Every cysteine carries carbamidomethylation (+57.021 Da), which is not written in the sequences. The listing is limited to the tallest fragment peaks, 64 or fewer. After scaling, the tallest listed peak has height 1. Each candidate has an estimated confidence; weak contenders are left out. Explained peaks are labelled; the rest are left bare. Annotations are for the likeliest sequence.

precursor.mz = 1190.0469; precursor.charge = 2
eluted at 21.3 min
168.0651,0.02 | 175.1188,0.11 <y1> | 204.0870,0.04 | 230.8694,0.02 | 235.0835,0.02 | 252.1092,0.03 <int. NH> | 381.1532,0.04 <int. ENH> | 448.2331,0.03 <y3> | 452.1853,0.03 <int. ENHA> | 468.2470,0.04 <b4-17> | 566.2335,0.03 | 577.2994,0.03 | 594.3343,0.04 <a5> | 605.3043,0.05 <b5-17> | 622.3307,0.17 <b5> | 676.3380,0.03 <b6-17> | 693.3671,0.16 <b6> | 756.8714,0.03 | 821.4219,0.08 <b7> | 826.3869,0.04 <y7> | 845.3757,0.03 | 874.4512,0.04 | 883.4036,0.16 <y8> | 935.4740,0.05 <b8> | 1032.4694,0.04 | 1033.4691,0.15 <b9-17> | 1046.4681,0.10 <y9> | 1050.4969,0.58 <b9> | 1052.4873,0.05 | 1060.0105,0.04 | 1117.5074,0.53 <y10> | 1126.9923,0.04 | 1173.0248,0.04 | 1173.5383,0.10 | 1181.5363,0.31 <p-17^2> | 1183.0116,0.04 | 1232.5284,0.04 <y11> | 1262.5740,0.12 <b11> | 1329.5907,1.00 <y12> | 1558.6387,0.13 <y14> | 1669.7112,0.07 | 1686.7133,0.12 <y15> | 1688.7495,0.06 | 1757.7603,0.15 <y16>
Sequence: KLENHAQNDPDAYGYSGALCR
Assignment confidence: very high, 99%
PTMs: only the fixed ones; Monoisotopic mass: 2378.0710 Da; Share of listed intensity explained: 85%; Backbone bonds with an ion: 12 of 20; Residues whose order the peaks leave open: K1-H5, Y15-A18, L19-C20

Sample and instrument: Peptides were generated by digestion with trypsin. These are HCD spectra acquired on Q Exactive HF.